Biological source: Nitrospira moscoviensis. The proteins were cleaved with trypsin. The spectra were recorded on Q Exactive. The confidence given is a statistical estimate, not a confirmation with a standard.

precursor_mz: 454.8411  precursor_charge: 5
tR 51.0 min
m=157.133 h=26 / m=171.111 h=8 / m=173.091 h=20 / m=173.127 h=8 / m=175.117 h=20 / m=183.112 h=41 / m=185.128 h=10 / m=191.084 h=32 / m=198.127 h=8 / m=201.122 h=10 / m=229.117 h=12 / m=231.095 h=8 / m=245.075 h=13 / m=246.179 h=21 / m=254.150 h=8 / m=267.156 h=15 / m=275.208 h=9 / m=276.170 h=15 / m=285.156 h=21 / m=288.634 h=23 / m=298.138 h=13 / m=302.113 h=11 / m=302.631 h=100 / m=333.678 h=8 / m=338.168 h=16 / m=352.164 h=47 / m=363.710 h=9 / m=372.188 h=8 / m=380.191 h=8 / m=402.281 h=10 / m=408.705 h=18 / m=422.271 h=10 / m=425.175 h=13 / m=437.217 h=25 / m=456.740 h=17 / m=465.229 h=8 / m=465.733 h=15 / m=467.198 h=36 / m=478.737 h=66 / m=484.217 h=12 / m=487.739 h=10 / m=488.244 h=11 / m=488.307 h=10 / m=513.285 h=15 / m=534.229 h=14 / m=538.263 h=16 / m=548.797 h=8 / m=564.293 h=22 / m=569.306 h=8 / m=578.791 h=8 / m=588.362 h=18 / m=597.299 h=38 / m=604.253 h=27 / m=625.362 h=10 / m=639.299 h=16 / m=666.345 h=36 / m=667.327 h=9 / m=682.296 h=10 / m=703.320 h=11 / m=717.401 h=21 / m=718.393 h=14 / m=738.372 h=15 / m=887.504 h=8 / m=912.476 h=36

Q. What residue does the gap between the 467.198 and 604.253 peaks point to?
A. That is a gap of 137.055, so it matches histidine (H) (residue mass 137.059).

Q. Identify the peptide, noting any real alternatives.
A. HGSGQHVLGTVTAIDATHIEVK
Certainty: 0.99

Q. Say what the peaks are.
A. 157.133 is internal AI-CO; 171.111 is internal LG; 173.091 is internal TA; 173.127 is internal TV-CO; 183.112 is internal TV-H2O; 185.128 is internal AI; 201.122 is internal TV; 229.117 is internal ID; 246.179 is y2; 302.631 is b6^2+; 352.164 is b7^2+; 363.710 is y6^2+; 380.191 is internal HIE; 408.705 is b8^2+; 425.175 is internal DATH; 437.217 is b9^2+; 456.740 is y8^2+; 467.198 is b5; 478.737 is b10-H2O^2+; 487.739 is b10^2+; 488.244 is b10^2+ isotope; 488.307 is y4; 513.285 is y9^2+; 548.797 is y10^2+; 578.791 is b12-H2O^2+; 604.253 is b6; 625.362 is y5; 703.320 is b7; 912.476 is y8